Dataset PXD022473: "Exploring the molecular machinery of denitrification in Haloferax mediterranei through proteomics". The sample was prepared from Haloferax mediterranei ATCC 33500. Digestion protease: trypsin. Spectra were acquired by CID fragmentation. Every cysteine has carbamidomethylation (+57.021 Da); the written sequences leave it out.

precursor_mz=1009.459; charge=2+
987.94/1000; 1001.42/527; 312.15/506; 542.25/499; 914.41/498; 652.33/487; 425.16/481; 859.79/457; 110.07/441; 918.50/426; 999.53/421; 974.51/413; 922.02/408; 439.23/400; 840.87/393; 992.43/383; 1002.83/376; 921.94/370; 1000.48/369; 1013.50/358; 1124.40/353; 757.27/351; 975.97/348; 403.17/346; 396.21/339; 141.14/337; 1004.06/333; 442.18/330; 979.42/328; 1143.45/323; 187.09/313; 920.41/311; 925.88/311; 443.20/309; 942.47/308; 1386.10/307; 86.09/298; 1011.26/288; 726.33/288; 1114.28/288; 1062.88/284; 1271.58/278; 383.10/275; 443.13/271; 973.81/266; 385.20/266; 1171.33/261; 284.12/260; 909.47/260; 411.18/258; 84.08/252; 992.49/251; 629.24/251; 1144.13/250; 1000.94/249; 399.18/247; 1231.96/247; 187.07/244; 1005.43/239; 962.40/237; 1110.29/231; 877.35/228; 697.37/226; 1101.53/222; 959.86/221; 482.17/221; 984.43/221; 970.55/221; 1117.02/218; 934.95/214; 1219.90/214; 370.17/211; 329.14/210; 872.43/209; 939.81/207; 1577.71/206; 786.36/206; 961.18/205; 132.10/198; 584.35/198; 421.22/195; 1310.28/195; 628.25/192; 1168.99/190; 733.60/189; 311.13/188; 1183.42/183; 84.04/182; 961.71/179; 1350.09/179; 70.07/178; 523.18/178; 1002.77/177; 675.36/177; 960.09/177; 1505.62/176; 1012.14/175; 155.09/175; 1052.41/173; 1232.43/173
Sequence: [Carbamyl]-FHNGEEFTAADFVATYR - 70%; other - 30%
Precursor neutral mass: 2016.903 Da
Ion assignments:
914.41 → y(16)++
425.16 → b(3)-NH3
110.07 → imm(H)
439.23 → y(3)
840.87 → b(15)++
1013.50 → y(9)
757.27 → b(6)
442.18 → b(3)
942.47 → y(8)
1000.94 → p-NH3++
482.17 → b(4)-NH3
421.22 → y(3)-H2O
628.25 → b(5)
84.04 → imm(E-H2O)